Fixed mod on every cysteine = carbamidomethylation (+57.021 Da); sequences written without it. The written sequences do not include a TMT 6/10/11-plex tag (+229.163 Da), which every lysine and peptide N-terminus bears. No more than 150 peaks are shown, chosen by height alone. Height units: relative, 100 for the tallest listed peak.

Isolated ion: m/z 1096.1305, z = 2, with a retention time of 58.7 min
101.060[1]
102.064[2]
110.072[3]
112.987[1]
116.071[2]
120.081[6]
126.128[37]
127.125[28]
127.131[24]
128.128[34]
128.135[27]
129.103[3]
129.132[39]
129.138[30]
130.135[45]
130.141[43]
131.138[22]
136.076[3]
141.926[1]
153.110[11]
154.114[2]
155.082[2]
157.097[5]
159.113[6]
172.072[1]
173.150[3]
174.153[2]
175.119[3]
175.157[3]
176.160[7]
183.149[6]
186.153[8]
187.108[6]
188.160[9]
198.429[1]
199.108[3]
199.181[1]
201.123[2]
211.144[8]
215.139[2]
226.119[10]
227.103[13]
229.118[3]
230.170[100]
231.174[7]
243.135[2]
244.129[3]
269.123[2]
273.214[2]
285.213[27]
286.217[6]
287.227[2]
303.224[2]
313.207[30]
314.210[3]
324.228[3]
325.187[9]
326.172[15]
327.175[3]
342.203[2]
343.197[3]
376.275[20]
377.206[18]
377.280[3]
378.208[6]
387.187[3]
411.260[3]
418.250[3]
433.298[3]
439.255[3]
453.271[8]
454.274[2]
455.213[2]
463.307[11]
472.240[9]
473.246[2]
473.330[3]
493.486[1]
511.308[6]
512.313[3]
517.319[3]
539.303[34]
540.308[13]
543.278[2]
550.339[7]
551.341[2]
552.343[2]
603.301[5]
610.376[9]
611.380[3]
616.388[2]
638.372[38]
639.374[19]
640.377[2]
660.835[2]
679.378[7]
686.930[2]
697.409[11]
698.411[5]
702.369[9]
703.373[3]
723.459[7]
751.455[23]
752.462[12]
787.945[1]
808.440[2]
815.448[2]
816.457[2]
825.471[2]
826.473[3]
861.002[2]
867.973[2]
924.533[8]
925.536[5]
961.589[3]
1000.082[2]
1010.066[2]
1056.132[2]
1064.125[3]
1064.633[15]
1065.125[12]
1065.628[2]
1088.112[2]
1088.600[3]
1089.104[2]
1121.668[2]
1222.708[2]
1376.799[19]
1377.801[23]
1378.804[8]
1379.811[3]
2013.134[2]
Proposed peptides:
  M(ox)PEVIPILEVQFSSK [almost certain, 99%]
Calculated mass: 2190.2376 Da
Precursor mass error: +4.0 ppm
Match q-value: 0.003
Observed mass: 2190.246 Da
Residues the ladder does not order: P2-E3, P6-E9
What each peak is:
230.17  tag ion
130.14  reporter ion
130.14  reporter ion
129.13  reporter ion
638.37  b(4)-CH4SO
126.13  reporter ion
128.13  reporter ion
539.30  b(3)-CH4SO
129.14  reporter ion
127.13  reporter ion
128.14  reporter ion
127.13  reporter ion
1377.80  y(10) isotope
751.46  b(5)-CH4SO
131.14  reporter ion
376.28  y(1)
639.37  b(4)-CH4SO isotope
1376.80  y(10)
377.21  b(1)
540.31  b(3)-CH4SO isotope
752.46  b(5)-CH4SO isotope
697.41  y(4)
463.31  y(2)
702.37  b(4)
924.53  y(6)
1378.80  y(10) 2nd isotope
231.17  tag ion isotope
550.34  y(3)
120.08  imm(F)
378.21  b(1) isotope
925.54  y(6) isotope
603.30  b(3)
698.41  y(4) isotope
377.28  y(1) isotope
1064.13  prec-CH4SO(2+)
703.37  b(4) isotope
1379.81  y(10) 3rd isotope
961.59  b(7)-CH4SO
640.38  b(4)-CH4SO 2nd isotope
808.44  y(5)-NH3
825.47  y(5)
551.34  y(3) isotope
815.45  b(5)
816.46  b(5) isotope

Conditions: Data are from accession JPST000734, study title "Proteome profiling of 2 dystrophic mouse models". Derived from Mus musculus. Conditions of this sample: strain: C57BL/6 background; material: tibialis anterior muscle; health: mixed: healthy and Duchenne muscular dystrophy models; time: 16 weeks of age; multiplexed genotypes: wild type, mdx, mdx52 (3 mice each); fraction: IEF fraction 48. Proteins were proteolysed with trypsin. Fragmentation by HCD; spectra measured on Q Exactive.